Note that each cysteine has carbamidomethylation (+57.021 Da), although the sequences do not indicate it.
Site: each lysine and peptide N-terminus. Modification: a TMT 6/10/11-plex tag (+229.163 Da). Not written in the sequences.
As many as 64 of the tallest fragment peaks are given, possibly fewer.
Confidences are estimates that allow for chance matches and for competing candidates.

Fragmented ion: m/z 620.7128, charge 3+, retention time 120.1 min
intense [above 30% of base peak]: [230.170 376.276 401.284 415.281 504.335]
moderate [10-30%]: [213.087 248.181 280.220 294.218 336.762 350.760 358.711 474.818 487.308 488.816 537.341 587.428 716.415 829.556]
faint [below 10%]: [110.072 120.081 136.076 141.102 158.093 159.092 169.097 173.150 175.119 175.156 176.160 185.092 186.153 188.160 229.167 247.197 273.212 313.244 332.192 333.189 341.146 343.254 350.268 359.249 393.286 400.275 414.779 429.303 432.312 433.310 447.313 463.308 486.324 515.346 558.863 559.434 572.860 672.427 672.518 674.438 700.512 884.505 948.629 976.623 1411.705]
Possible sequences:
1. KIEFPAPDQK	high, 99%
Calculated mass: 1859.1125 Da
Precursor mass error: +2.2 ppm
Cleavages seen: 8 of 9
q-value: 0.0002
Peaks accounted for:
120.081: F immonium
141.102: int. PA-CO
169.097: int. PA
185.092: int. PD-CO
213.087: int. PD
230.170: whole tag
294.218: b1^2+
341.146: int. PDQ
350.760: b2^2+
358.711: y4^2+
359.249: y1-NH3
376.276: y1
415.281: b3^2+
486.324: y2-H2O
487.308: y2-NH3
488.816: b4^2+
504.335: y2
537.341: b5^2+
559.434: a1
572.860: b6^2+
587.428: b1
672.518: a2
700.512: b2
716.415: y4
829.556: b3
884.505: y6
948.629: a4
976.623: b4

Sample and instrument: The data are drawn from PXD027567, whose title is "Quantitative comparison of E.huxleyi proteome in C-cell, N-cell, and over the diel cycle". This one is from Emiliania huxleyi. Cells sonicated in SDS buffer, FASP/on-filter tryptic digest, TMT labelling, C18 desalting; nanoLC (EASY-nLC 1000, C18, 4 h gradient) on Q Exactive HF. Proteolysis: trypsin. The fragmentation method was HCD, and the measurements were made on Q Exactive HF.